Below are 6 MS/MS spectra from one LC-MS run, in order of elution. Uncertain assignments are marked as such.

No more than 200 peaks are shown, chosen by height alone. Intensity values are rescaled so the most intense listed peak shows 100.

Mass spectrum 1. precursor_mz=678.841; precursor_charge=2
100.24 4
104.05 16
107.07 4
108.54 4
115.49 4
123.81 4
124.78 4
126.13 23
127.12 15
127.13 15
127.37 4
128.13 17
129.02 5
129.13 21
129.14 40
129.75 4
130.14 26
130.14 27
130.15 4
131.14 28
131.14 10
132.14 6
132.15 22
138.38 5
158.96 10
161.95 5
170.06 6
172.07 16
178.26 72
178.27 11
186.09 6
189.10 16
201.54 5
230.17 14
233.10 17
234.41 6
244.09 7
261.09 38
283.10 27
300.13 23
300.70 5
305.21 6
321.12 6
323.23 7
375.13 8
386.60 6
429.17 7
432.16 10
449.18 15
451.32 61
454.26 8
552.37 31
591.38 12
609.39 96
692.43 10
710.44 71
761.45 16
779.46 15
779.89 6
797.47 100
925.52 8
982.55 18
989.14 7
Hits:
1) MENGQSTGTK[TMTpro] (confidence 99%)
Molecular formula: C48[13C]7H94N14[15N]2O21S; Calculated mass: 1355.6676 Da; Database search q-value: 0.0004; Protein: Poly(U)-binding-splicing factor PUF60 (Puf60, Q3UEB3); Neutral mass: 1355.667 Da
Matched peaks:
451.32	y1
552.37	y2
609.39	y3
710.44	y4
797.47	y5
925.52	y6
982.55	y7
261.09	b2
375.13	b3
432.16	b4
591.38	y3-H2O
692.43	y4-H2O
779.46	y5-H2O
454.26	y6-H2O 2+
233.10	a2
172.07	int NG
186.09	int GQ
244.09	int EN
300.13	int NGQ
429.17	int ENGQ
104.05	imm(M)
305.21	intact tag
126.13	reporter ion
127.12	reporter ion
127.13	reporter ion
128.13	reporter ion
129.13	reporter ion
129.14	reporter ion
130.14	reporter ion
130.14	reporter ion
130.15	reporter ion
131.14	reporter ion
131.14	reporter ion
132.14	reporter ion
132.15	reporter ion

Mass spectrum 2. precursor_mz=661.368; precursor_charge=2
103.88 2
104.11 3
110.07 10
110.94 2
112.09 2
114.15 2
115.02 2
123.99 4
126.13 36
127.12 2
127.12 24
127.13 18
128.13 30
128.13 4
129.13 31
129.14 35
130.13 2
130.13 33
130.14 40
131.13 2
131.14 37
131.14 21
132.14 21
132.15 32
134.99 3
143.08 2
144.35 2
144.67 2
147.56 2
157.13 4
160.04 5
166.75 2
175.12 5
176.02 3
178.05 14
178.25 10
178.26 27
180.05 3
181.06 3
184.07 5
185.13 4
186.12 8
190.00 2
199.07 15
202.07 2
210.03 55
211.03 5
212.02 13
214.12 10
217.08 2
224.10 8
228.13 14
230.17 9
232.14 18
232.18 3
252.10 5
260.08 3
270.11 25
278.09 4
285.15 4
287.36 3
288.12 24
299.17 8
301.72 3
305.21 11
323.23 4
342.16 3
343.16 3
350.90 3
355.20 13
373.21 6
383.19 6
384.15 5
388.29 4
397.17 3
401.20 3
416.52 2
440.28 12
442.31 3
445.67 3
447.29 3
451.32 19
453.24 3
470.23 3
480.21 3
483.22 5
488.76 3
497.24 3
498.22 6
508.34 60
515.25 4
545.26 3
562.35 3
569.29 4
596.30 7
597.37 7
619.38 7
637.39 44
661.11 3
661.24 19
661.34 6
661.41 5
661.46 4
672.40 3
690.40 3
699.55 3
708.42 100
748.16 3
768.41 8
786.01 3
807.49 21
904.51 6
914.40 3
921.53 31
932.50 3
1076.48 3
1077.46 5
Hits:
1) ESAINVAEGK[TMTpro] (confidence 99%)
Molecular formula: C50[13C]7H97N13[15N]2O20; Calculated mass: 1320.7210 Da; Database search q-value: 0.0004; Protein: Stomatin-like protein 2, mitochondrial (Stoml2, Q99JB2); Neutral mass: 1320.721 Da
Matched peaks:
451.32	y1
508.34	y2
637.39	y3
708.42	y4
807.49	y5
921.53	y6
217.08	b2
288.12	b3
401.20	b4
515.25	b5
619.38	y3-H2O
904.51	y6-NH3
199.07	b2-H2O
270.11	b3-H2O
383.19	b4-H2O
497.24	b5-H2O
498.22	b5-NH3
596.30	b6-H2O
373.21	a4
157.13	int AI-CO
185.13	int AI
186.12	int NV-CO
214.12	int NV
228.13	int IN
285.15	int NVA
299.17	int AIN
305.21	intact tag
126.13	reporter ion
127.12	reporter ion
127.12	reporter ion
127.13	reporter ion
128.13	reporter ion
128.13	reporter ion
129.13	reporter ion
129.14	reporter ion
130.13	reporter ion
130.13	reporter ion
130.14	reporter ion
131.13	reporter ion
131.14	reporter ion
131.14	reporter ion
132.14	reporter ion
132.15	reporter ion

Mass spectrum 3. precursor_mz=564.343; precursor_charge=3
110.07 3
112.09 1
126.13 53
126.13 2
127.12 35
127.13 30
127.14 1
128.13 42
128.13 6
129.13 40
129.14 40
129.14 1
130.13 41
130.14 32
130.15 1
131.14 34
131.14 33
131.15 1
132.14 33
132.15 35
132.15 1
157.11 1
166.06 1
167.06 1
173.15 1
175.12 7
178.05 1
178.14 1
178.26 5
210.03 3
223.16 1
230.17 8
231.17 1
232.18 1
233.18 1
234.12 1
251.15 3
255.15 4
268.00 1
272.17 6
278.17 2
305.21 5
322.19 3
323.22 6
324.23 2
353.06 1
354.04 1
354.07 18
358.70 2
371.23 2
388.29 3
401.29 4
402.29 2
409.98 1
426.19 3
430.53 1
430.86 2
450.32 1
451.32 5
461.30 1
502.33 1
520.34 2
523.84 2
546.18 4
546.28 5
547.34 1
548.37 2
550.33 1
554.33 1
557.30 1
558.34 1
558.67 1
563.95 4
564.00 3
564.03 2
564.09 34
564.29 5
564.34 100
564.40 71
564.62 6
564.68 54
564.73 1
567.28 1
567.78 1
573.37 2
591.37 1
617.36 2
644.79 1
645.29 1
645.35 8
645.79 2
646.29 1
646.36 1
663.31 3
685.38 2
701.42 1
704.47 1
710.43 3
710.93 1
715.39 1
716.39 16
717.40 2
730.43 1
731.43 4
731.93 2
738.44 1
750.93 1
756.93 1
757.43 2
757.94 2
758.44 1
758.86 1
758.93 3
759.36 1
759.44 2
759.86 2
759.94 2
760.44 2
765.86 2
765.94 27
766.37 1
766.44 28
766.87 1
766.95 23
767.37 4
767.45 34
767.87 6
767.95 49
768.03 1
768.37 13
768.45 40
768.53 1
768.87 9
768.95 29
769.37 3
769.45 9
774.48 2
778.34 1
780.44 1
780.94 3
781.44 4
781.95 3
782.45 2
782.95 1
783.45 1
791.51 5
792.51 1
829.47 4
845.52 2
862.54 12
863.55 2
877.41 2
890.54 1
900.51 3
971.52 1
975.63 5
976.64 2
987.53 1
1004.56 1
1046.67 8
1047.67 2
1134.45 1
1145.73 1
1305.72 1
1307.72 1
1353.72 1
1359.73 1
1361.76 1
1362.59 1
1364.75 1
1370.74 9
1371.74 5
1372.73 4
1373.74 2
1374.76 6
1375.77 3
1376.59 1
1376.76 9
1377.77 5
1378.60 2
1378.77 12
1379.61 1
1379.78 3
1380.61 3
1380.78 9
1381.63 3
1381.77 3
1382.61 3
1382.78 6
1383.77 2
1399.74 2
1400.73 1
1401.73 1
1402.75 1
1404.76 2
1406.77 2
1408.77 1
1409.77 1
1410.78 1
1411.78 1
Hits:
1) [TMTpro]-D[Dehydrated]GSVAIASK[TMTpro]PR (confidence 55%)
2) [TMTpro]-DGS[Dehydrated]VAIASK[TMTpro]PR (confidence 35%)
Same sequence; the site is what is uncertain.
Protein: Succinyl-CoA:3-ketoacid coenzyme A transferase 1, mitochondrial (Oxct1, Q9D0K2); Neutral mass: 1690.007 Da
Matched peaks (top candidate):
175.12	y1
272.17	y2
704.47	y3
791.51	y4
862.54	y5
975.63	y6
1046.67	y7
523.84	y7 2+
1145.73	y8
573.37	y8 2+
546.28	b3
645.35	b4
716.39	b5
829.47	b6
900.51	b7
987.53	b8
710.43	b9 2+
157.11	y1-H2O
255.15	y2-NH3
774.48	y4-NH3
845.52	y5-NH3
701.42	b9-H2O 2+
617.36	a4
558.34	precursor-H2O 3+
564.34	precursor 3+
591.37	int ASK[TMTpro]
112.09	imm(R-NH3)
305.21	intact tag
126.13	reporter ion
126.13	reporter ion
127.12	reporter ion
127.13	reporter ion
127.14	reporter ion
128.13	reporter ion
128.13	reporter ion
129.13	reporter ion
129.14	reporter ion
129.14	reporter ion
130.13	reporter ion
130.14	reporter ion
130.15	reporter ion
131.14	reporter ion
131.14	reporter ion
131.15	reporter ion
132.14	reporter ion
132.15	reporter ion
132.15	reporter ion
558.67	precursor-H2O 3+ iso1
564.68	precursor 3+ iso1
646.36	b4 iso1
710.93	b9 2+ iso1
717.40	b5 iso1
792.51	y4 iso1
863.55	y5 iso1
976.64	y6 iso1
1047.67	y7 iso1

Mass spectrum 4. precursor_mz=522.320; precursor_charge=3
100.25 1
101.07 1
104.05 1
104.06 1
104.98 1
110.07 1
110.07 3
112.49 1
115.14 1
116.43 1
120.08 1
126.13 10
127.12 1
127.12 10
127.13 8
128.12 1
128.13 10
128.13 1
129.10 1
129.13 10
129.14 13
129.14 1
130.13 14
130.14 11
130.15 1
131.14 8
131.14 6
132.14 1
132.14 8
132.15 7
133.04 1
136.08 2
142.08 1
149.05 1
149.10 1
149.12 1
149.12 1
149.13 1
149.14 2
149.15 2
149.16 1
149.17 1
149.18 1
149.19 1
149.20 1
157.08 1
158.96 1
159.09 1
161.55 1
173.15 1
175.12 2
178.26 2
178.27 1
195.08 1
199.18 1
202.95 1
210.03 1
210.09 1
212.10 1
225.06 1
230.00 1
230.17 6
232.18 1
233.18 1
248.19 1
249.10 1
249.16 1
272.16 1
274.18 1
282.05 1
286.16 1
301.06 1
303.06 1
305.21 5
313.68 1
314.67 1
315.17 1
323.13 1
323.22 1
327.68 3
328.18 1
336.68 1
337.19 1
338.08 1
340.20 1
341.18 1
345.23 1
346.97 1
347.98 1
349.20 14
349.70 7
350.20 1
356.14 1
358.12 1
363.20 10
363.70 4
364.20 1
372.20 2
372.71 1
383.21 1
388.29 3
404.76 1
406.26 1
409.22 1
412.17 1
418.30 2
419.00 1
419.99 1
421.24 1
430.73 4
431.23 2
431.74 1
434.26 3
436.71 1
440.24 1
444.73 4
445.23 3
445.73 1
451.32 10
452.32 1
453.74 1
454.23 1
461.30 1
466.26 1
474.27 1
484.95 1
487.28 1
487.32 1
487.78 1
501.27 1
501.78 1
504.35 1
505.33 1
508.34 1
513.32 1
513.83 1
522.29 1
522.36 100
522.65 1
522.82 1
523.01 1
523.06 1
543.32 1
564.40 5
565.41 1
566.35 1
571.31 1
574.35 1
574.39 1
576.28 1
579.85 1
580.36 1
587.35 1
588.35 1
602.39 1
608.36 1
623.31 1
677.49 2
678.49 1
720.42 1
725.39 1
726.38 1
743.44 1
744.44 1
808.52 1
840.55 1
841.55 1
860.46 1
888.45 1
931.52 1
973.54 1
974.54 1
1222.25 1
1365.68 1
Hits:
1) [TMTpro]-EHT[Dehydrated]AYLIK[TMTpro] (confidence 90%)
Molecular formula: C61[13C]14H119N13[15N]4O18; Calculated mass: 1563.9270 Da; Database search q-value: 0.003; Protein: Cytochrome b-c1 complex subunit 1, mitochondrial (Uqcrc1, Q9CZ13); Neutral mass: 1563.938 Da
Matched peaks:
451.32	y1
564.40	y2
677.49	y3
840.55	y4
566.35	y7 2+
434.26	b1
571.31	b2
286.16	b2 2+
327.68	b3 2+
725.39	b4
363.20	b4 2+
888.45	b5
444.73	b5 2+
501.27	b6 2+
406.26	a1
543.32	a2
860.46	a5
110.07	imm(H)
136.08	imm(Y)
305.21	intact tag
126.13	reporter ion
127.12	reporter ion
127.12	reporter ion
127.13	reporter ion
128.12	reporter ion
128.13	reporter ion
128.13	reporter ion
129.13	reporter ion
129.14	reporter ion
129.14	reporter ion
130.13	reporter ion
130.14	reporter ion
130.15	reporter ion
131.14	reporter ion
131.14	reporter ion
132.14	reporter ion
132.14	reporter ion
132.15	reporter ion
328.18	b3 2+ iso1
363.70	b4 2+ iso1
364.20	b4 2+ iso2
445.23	b5 2+ iso1
445.73	b5 2+ iso2
452.32	y1 iso1
501.78	b6 2+ iso1
565.41	y2 iso1
678.49	y3 iso1
841.55	y4 iso1

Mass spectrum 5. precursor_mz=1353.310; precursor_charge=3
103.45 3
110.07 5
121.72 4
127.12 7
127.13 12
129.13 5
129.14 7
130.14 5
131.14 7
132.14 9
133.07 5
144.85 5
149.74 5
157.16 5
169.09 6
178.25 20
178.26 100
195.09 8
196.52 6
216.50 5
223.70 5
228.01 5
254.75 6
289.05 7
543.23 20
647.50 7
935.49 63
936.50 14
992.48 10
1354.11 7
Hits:
1) HGGYQPSDEHK[TMTpro]TDLNPDNLQGGDDLDPNYVLSSR (confidence 60%)
Neutral mass: 4056.908 Da
Matched peaks:
935.49	y8
195.09	b2
543.23	b5
992.48	b15 2+
110.07	imm(H)
127.12	reporter ion
127.13	reporter ion
129.13	reporter ion
129.14	reporter ion
130.14	reporter ion
131.14	reporter ion
132.14	reporter ion
936.50	y8 iso1

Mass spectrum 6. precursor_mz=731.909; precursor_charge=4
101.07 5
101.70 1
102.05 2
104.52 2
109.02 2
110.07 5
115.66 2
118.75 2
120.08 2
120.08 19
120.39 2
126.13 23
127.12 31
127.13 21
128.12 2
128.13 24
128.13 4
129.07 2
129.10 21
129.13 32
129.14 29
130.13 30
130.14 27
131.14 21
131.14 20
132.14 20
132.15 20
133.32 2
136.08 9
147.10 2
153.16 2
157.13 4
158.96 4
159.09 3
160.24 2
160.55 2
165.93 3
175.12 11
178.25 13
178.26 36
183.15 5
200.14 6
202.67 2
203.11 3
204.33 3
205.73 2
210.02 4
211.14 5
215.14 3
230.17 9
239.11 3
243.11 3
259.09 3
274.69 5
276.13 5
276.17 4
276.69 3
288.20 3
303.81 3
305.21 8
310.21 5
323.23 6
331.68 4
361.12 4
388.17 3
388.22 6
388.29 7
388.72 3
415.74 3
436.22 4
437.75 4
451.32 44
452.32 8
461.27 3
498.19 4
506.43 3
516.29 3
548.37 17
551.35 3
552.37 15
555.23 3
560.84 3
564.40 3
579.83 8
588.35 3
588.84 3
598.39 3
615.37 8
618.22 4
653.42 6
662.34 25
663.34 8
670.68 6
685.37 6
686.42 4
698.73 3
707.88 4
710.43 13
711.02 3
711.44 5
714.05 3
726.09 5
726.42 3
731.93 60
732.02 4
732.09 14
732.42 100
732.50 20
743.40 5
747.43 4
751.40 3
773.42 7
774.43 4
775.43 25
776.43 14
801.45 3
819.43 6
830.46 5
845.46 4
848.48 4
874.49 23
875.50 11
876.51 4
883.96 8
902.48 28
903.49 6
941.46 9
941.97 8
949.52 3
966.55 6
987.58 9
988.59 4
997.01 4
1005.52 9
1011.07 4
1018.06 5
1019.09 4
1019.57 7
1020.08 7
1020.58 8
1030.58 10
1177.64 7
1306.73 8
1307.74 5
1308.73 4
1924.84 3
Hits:
1) [TMTpro]-NENLVITGNNQPIVFQQGTTK[TMTpro] via the M+1 peak (confidence 80%)
Neutral mass: 2923.607 Da (M+1 peak)
Matched peaks:
451.32	y1
552.37	y2
276.69	y2 2+
653.42	y3
710.43	y4
966.55	y6
662.34	b3
775.43	b4
874.49	b5
987.58	b6
949.52	y6-NH3
747.43	a4
310.21	int PIV
101.07	imm(Q)
102.05	imm(E)
120.08	imm(F)
305.21	intact tag
126.13	reporter ion
127.12	reporter ion
127.13	reporter ion
128.12	reporter ion
128.13	reporter ion
128.13	reporter ion
129.13	reporter ion
129.14	reporter ion
130.13	reporter ion
130.14	reporter ion
131.14	reporter ion
131.14	reporter ion
132.14	reporter ion
132.15	reporter ion
452.32	y1 iso1
663.34	b3 iso1
776.43	b4 iso1
875.50	b5 iso1
876.51	b5 iso2
988.59	b6 iso1

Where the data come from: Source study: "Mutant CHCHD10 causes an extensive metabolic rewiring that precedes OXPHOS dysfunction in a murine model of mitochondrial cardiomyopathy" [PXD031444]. Species: Mus musculus. Experimental condition: material: heart. Cleavage enzyme: trypsin. Precursors were fragmented using HCD; instrument: Orbitrap Fusion Lumos.